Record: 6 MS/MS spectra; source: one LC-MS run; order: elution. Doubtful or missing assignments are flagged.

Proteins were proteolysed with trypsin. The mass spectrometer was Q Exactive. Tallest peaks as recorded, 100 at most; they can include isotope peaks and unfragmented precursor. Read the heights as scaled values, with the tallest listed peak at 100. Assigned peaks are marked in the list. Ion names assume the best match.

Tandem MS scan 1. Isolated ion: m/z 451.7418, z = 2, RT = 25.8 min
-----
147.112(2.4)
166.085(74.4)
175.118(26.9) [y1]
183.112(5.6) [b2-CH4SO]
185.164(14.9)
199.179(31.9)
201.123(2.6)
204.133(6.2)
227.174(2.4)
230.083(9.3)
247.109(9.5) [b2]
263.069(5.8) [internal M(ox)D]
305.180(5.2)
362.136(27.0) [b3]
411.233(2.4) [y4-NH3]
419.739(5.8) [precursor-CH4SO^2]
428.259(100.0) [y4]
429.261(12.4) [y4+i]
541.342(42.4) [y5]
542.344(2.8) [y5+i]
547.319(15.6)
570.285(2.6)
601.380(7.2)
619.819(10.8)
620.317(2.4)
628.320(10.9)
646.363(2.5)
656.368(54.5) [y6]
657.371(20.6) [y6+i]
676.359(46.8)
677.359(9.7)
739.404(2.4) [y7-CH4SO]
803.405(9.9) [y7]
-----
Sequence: VM(ox)DIPVGR (99%)
Formula: C38H67N11O12S
Precursor error: -0.1 ppm
Intensity explained: 56%

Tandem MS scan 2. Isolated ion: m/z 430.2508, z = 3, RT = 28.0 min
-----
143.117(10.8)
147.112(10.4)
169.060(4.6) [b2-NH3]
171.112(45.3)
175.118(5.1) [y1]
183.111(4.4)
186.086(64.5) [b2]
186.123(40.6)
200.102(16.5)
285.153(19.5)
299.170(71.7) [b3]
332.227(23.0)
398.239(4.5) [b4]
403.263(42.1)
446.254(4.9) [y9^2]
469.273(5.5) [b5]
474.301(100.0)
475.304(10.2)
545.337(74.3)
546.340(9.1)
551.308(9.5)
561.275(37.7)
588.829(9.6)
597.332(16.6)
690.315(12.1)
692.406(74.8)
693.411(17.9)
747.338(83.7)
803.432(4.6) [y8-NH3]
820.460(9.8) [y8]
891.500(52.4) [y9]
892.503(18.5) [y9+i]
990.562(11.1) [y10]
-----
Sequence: QGIVAGSVLAFAR (40%)

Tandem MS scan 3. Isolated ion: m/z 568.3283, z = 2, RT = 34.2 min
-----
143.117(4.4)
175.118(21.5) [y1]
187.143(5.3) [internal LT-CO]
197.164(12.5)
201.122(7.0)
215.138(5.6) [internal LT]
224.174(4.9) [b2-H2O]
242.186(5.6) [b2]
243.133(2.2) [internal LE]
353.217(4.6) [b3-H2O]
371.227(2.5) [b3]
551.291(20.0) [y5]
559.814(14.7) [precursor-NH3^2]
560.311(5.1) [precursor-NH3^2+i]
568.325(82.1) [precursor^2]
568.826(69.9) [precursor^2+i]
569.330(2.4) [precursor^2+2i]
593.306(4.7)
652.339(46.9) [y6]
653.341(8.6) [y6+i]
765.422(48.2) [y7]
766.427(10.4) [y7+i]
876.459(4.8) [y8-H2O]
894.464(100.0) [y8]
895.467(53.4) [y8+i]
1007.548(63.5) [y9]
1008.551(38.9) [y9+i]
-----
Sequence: KLELTGVGYR (99%)
Formula: C51H86N14O15
Precursor error: +2.1 ppm
Intensity explained: 96%

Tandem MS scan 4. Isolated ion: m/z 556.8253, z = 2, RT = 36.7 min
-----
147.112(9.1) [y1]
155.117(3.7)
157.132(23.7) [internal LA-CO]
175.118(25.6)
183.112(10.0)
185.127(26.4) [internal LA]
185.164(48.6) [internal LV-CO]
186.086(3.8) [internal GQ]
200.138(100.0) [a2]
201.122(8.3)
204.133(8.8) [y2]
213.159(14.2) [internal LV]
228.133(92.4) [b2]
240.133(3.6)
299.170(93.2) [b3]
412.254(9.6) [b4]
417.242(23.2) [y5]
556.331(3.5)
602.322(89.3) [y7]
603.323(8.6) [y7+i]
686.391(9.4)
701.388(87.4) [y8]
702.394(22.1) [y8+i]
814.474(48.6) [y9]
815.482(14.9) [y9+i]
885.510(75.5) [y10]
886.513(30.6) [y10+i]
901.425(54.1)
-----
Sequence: NLALVGQGGVGK (99%)
Formula: C48H85N15O15
Precursor error: +1.0 ppm
Intensity explained: 88%

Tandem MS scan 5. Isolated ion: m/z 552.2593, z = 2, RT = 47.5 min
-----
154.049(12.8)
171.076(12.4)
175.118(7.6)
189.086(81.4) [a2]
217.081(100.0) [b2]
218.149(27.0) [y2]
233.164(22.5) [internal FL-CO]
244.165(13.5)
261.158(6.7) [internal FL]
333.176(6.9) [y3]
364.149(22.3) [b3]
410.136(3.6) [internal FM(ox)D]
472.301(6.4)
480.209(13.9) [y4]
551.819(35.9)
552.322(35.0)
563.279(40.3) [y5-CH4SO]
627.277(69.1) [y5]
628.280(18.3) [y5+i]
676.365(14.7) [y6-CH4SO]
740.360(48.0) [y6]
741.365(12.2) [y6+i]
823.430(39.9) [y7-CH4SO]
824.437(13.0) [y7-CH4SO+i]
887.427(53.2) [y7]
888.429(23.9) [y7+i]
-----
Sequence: SEFLFM(ox)DAK (99%)
Formula: C50H74N10O16S
Precursor error: +3.2 ppm
Intensity explained: 83%

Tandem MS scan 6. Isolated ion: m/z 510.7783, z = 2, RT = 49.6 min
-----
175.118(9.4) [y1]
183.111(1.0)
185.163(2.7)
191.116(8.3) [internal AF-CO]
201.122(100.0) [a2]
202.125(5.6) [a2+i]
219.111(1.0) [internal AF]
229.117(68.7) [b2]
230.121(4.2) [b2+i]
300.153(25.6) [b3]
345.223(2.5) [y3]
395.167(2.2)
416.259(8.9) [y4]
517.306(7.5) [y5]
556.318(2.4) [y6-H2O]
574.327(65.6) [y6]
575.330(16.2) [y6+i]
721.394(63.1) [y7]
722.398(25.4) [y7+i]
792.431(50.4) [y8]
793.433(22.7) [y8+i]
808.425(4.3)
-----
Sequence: DLAFGTAGLR (99%)
Formula: C45H73N13O14
Precursor error: +2.0 ppm
Intensity explained: 98%